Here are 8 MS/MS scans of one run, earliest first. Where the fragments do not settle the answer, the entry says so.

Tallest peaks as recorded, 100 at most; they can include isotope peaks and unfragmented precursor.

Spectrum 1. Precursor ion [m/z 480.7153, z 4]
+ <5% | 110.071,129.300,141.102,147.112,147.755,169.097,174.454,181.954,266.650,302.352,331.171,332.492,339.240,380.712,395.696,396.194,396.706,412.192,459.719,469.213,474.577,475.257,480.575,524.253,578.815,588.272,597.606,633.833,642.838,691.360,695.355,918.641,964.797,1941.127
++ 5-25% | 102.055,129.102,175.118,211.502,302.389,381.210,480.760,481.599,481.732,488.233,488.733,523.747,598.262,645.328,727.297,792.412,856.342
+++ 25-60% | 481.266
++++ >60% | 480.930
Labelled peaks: 175.118 -> y1 +R | 266.650 -> y5++ | 331.171 -> y6++ +E | 395.696 -> y7++ +E | 459.719 -> y8++ +Q | 488.233 -> y9++ +G | 523.747 -> y10++ +A | 588.272 -> y11++ +E | 597.606 -> y17+++ | 412.192 -> b4-H2O | 469.213 -> b5-H2O | 598.262 -> b6-H2O | 727.297 -> b7-H2O | 856.342 -> b8-H2O | 102.055 -> a1 | 396.194 -> y7++ isotope | 488.733 -> y9++ isotope | 524.253 -> y10++ isotope
Peptide candidates:
1. EGSRGEEEAGQEEGGSRR | 99%
Elemental formula: C72H118N28O34
Theoretical neutral mass: 1918.8365 Da
Explained intensity: 27%
Order taken from the database: G2-E7, G14-R17

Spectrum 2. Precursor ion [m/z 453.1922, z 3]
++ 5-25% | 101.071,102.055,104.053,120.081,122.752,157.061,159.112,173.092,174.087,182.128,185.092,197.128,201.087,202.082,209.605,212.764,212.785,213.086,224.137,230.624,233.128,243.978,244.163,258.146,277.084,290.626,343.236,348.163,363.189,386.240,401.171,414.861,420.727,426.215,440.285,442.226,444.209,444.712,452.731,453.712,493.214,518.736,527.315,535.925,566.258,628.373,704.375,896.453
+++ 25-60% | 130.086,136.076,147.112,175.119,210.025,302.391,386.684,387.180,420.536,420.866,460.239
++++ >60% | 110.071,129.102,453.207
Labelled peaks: nothing assigned
Peptide candidates: no confident match

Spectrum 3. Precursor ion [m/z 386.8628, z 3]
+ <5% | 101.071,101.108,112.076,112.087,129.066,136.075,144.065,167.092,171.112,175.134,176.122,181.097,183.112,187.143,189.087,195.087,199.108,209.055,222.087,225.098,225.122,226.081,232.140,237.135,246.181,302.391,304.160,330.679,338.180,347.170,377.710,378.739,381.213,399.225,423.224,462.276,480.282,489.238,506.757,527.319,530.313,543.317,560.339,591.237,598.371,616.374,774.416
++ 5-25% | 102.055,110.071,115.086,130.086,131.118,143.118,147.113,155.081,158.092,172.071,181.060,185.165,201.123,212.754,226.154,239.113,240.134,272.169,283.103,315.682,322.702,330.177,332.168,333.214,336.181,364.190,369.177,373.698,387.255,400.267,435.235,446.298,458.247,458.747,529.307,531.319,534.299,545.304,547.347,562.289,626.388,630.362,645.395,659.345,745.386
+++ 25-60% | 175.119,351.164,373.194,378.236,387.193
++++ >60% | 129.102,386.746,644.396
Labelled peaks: 175.119 -> y1 +R | 272.169 -> y2 +P | 400.267 -> y3 +K | 529.307 -> y4 +E | 630.362 -> y5 +T | 315.682 -> y5++ | 745.386 -> y6 +D | 373.194 -> y6++ | 458.247 -> y8++ +GI | 158.092 -> y1-NH3 | 364.190 -> y6-H2O++ | 506.757 -> y9-NH3++ | 226.081 -> b2-H2O | 283.103 -> b3-H2O | 102.055 -> a1 | 387.193 -> internal GIDT | 101.108 -> imm K | 112.087 -> imm R-NH3 | 176.122 -> y1 isotope | 373.698 -> y6++ isotope | 458.747 -> y8++ isotope | 530.313 -> y4 isotope
Peptide candidates:
1. ENGIDTEKPR | 95%
Elemental formula: C47H79N15O19
Theoretical neutral mass: 1157.5677 Da
Explained intensity: 26%
Order taken from the database: E1-N2, G3-I4

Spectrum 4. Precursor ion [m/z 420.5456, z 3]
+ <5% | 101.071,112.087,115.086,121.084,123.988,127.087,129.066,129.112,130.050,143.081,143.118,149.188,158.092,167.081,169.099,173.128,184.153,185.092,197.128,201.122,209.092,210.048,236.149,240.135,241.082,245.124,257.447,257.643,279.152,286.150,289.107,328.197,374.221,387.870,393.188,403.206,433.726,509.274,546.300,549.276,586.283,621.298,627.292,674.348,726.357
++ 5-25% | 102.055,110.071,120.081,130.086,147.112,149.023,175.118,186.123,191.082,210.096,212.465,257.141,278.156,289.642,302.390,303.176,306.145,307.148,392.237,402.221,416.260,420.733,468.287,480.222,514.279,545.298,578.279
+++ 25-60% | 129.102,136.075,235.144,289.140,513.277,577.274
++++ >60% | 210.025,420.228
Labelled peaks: 175.118 -> y1 +R | 303.176 -> y2 +Q | 416.260 -> y3 +L | 545.298 -> y4 +E | 674.348 -> y5 +E | 328.197 -> b3 +KQA | 586.283 -> b5 +EE | 158.092 -> y1-NH3 | 286.150 -> y2-NH3 | 393.188 -> y6-H2O++ | 240.135 -> b2-NH3 | 120.081 -> b2-H2O++ | 101.071 -> imm Q | 102.055 -> imm E | 112.087 -> imm R-NH3 | 129.112 -> imm R | 546.300 -> y4 isotope
Peptide candidates:
1. KQAEEEELQR | 90%
Elemental formula: C51H86N16O21
Theoretical neutral mass: 1258.6153 Da
Explained intensity: 15%
Order taken from the database: K1-A3

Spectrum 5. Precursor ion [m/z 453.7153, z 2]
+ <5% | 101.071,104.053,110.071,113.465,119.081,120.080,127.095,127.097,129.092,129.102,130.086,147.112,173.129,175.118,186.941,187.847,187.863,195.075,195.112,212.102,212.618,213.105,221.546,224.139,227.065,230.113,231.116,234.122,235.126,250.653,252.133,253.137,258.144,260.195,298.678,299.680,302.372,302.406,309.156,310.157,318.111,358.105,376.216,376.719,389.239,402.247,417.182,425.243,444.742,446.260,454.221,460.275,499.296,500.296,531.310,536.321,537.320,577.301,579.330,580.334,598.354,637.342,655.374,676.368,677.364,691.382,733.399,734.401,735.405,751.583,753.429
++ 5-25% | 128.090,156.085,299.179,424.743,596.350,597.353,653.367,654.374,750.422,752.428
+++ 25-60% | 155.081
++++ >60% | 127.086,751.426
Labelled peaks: nothing assigned
Peptide candidates: not identified
Some peaks fit a peptide that may have been co-isolated: GPPGPPGGLR [z=2] - 155.081 -> b2 | 175.118 -> y1 | 252.133 -> b3 | 309.156 -> b4 | 402.247 -> y4 | 499.296 -> y5 | 596.350 -> y6 | 653.367 -> y7 | 750.422 -> y8

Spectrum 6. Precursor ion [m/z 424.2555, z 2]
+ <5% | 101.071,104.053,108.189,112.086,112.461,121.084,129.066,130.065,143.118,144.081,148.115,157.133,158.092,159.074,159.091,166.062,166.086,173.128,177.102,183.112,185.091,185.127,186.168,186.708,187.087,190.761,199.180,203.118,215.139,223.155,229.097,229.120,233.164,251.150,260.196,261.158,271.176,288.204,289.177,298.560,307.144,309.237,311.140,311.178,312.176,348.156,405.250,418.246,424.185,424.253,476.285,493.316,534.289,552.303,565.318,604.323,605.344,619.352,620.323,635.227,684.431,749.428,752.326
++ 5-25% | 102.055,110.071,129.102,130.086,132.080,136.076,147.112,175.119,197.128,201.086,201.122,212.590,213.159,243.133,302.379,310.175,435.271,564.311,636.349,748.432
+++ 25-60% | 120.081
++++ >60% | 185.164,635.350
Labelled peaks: 175.119 -> y1 +R | 288.204 -> y2 +I | 435.271 -> y3 +F | 564.311 -> y4 +E | 635.350 -> y5 +A | 748.432 -> y6 +I | 213.159 -> b2 +VI | 158.092 -> y1-NH3 | 271.176 -> y2-NH3 | 418.246 -> y3-NH3 | 185.164 -> a2 | 424.253 -> prec++ | 157.133 -> internal IA-CO | 185.127 -> internal IA | 201.086 -> internal AE | 233.164 -> internal FI-CO | 261.158 -> internal FI | 348.156 -> internal AEF | 102.055 -> imm E | 112.086 -> imm R-NH3 | 120.081 -> imm F | 121.084 -> imm F isotope | 186.168 -> a2 isotope | 565.318 -> y4 isotope | 636.349 -> y5 isotope | 749.428 -> y6 isotope
Peptide candidates:
1. VIAEFIR | 95%
Elemental formula: C40H66N10O10
Theoretical neutral mass: 846.4963 Da
Explained intensity: 56%
Order taken from the database: none

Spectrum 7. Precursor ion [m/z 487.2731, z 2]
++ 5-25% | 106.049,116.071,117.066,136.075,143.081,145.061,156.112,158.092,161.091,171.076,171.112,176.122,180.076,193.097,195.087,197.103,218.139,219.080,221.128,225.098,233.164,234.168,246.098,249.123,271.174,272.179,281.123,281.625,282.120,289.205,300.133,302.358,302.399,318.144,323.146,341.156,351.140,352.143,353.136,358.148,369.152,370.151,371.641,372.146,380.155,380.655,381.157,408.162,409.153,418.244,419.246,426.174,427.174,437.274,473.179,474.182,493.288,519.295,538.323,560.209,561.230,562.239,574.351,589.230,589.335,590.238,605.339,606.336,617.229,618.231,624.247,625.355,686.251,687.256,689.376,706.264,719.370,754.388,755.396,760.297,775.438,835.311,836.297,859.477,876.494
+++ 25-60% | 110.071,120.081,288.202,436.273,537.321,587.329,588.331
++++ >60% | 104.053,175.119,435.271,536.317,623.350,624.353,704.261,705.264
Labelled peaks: nothing assigned
Peptide candidates: no peptide assigned
Some peaks fit a peptide that may have been co-isolated: SGSHGYDMSTFIR [z=3] - 145.061 -> b2 | 175.119 -> y1 | 288.202 -> y2 | 369.152 -> b4 | 426.174 -> b5 | 435.271 -> y3 | 536.317 -> y4 | 589.230 -> b6 | 623.350 -> y5 | 704.261 -> b7 | 754.388 -> y6 | 835.311 -> b8

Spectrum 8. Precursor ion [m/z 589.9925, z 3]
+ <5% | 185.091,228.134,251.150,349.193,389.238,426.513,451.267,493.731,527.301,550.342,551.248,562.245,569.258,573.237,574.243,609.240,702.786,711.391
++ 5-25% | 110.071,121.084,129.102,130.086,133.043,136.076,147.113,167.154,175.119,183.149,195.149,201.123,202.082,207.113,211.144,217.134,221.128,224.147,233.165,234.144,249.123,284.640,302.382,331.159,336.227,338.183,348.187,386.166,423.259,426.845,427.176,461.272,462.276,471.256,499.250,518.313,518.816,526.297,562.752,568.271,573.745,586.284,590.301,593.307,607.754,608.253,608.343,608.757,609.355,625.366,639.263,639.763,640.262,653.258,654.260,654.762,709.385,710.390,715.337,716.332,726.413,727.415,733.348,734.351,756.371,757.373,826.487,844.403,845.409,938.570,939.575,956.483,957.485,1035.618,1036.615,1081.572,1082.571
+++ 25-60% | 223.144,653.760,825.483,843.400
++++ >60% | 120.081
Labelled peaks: nothing assigned
Peptide candidates: unidentified

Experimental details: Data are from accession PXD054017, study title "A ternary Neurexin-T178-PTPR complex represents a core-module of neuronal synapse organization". Species in the dataset: Mus musculus and Rattus norvegicus. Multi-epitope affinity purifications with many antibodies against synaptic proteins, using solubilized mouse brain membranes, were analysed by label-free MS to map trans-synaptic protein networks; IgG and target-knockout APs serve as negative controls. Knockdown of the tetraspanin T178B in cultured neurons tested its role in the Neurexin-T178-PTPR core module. Sample details: material: brain membrane fraction; treatment: none (input membranes); method: Q Exactive HF-X, HCD top25. Proteins were proteolysed with trypsin. Fragmentation was carried out by HCD.